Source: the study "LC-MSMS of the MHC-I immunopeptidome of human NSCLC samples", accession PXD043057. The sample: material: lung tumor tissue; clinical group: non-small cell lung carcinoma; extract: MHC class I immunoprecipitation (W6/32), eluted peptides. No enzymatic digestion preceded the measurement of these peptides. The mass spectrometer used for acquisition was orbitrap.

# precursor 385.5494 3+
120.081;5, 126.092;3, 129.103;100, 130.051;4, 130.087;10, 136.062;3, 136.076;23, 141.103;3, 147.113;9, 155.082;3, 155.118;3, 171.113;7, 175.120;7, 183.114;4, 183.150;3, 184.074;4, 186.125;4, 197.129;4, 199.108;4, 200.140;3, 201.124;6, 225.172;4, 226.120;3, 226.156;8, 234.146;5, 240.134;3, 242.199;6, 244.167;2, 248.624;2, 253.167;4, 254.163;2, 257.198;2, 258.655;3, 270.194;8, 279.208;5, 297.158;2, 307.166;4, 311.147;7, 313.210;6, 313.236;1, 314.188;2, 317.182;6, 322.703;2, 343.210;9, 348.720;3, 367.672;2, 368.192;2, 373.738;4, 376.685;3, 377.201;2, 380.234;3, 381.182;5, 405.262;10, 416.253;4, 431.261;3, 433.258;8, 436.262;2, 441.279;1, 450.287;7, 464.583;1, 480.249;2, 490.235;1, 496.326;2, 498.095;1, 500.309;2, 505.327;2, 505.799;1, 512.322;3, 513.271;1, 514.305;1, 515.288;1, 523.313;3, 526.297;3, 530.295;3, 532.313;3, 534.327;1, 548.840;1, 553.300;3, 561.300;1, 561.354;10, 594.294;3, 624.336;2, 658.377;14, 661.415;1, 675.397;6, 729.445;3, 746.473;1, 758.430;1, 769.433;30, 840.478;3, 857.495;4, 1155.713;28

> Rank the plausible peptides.
RIYKNVM(+15.99)SK - near certain, 99%

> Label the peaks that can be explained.
129.103 = y1-H2O+; 130.087 = y1-NH3+; 136.076 = immonium Y; 147.113 = y1+; 234.146 = y2+; 242.199 = a2+; 253.167 = b2-NH3+; 270.194 = b2+; 317.182 = y3-CH4SO+; 381.182 = y3+; 405.262 = a3+; 416.253 = y4-CH4SO+; 433.258 = b3+; 480.249 = y4+; 530.295 = y5-CH4SO+; 561.354 = b4+; 594.294 = y5+; 658.377 = b5-NH3+; 675.397 = b5+

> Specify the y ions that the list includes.
y1, y2, y3, y4 and y5.